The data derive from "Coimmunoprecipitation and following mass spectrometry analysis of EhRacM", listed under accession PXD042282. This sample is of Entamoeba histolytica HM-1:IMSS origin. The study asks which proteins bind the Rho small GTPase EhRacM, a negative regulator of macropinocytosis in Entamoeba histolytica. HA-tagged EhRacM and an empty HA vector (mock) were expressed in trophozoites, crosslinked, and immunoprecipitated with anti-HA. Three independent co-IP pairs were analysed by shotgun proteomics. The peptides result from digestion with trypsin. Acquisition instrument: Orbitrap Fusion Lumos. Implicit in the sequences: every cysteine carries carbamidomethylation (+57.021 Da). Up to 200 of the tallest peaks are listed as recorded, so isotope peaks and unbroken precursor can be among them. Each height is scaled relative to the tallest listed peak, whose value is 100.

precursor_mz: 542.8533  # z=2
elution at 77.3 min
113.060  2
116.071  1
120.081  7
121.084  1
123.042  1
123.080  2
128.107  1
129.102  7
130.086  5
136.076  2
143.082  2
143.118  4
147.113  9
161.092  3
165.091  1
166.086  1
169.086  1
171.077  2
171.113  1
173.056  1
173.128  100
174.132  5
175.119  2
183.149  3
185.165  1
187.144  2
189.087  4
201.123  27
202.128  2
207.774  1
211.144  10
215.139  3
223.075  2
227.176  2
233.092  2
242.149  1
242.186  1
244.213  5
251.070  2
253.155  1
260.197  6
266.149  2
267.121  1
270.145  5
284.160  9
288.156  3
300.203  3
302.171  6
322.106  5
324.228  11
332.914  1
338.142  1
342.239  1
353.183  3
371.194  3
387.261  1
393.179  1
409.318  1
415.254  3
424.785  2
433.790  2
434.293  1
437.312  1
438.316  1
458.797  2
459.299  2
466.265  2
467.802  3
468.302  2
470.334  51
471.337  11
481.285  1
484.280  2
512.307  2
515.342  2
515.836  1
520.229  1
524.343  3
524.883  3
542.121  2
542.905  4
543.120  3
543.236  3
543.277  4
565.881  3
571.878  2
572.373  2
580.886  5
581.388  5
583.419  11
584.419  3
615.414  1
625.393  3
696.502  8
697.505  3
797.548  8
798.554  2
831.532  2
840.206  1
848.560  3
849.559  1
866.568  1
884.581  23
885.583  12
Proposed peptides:
  SLSTLIPLIK (confidence 0.99)
Molecular formula: C51H93N11O14
Mass error: +1.6 ppm
Matched intensity: 73%
Backbone bonds with an ion: 7 of 9
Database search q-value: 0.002
Stretches of unproven order: S1-L2, P7-L8
Labelled peaks:
- 147.11: y1+
- 260.20: y2+
- 470.33: y4+
- 583.42: y5+
- 696.50: y6+
- 797.55: y7+
- 884.58: y8+
- 201.12: b2+
- 288.16: b3+
- 129.10: y1-H2O+
- 130.09: y1-NH3+
- 242.19: y2-H2O+
- 866.57: y8-H2O+
- 433.79: y8-H2O++
- 270.15: b3-H2O+
- 371.19: b4-H2O+
- 484.28: b5-H2O+
- 173.13: a2+
- 161.09: int(ST-CO)
- 171.08: int(ST-H2O)
- 183.15: int(IP-CO)
- 187.14: int(TL-CO)
- 189.09: int(ST)
- 211.14: int(IP)
- 215.14: int(TL)
- 227.18: int(LI)
- 284.16: int(LST-H2O)
- 302.17: int(LST)
- 324.23: int(LIP)
- 415.25: int(LSTL)
- 437.31: int(LIPL)
- 174.13: a2+ iso1
- 202.13: b2+ iso1
- 434.29: y8-H2O++ iso1
- 471.34: y4+ iso1
- 584.42: y5+ iso1
- 697.51: y6+ iso1
- 798.55: y7+ iso1
- 885.58: y8+ iso1